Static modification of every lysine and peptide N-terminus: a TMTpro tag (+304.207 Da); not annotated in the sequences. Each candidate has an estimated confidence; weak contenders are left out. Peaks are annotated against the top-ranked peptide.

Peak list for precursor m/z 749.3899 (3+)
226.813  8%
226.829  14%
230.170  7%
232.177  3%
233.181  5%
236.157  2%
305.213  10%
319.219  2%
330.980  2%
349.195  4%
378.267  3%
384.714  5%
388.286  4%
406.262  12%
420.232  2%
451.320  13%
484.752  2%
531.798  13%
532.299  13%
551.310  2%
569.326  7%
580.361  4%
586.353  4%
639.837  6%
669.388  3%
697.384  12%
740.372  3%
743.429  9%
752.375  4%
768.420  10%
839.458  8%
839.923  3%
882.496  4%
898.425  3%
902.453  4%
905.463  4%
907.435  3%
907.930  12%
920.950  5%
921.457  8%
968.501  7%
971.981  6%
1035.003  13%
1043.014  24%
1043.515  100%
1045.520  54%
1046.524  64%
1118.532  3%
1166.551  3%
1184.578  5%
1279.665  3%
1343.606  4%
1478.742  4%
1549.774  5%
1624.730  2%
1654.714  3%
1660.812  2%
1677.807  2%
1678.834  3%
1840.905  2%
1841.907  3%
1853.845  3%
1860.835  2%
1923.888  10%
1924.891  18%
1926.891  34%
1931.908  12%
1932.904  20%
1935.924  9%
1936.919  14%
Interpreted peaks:
y1 +K	451.320
y2 +E	580.361
y3 +Y	743.429
y5(2+) +YR	531.798
y7(2+) +SE	639.837
y9 +AE	1478.742
y10 +A	1549.774
y12 +YQ	1840.905
y12(2+)	920.950
b1 +T	406.262
b2 +Y	569.326
b3 +Q	697.384
b4 +A	768.420
b5 +A	839.458
b6 +E	968.501
b8 +SE	1184.578
b10(2+) +YR	752.375
b12(2+) +YE	898.425
y4-NH3	882.496
y11-NH3	1660.812
b2-H2O	551.310
a1	378.267
a3	669.388
intact tag	305.213
y5(2+)+i	532.299
y12(2+)+i	921.457
y12+i	1841.907
Potential peptides:
- TYQAAESEYRYEK (very high, 99%)
PTMs: only the fixed ones
Formula: C88[13C]14H154N20[15N]4O32
Error: -1.5 ppm
Intensity explained: 26%
Bonds covered: 10 of 12
From protein: Putative lipoprotein (Bd0296, Q6MR05)
Residues: 166-178
Protein's organism: Bdellovibrio bacteriovorus
Observed mass: 2245.148 Da
Residues the ladder does not order: S7-E8, Y9-R10

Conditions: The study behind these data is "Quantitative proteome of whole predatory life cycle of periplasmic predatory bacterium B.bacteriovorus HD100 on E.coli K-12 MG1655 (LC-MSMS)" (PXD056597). Material from Bdellovibrio bacteriovorus HD100 was analysed. Proteins were digested with trypsin. MS used: Orbitrap Fusion Lumos.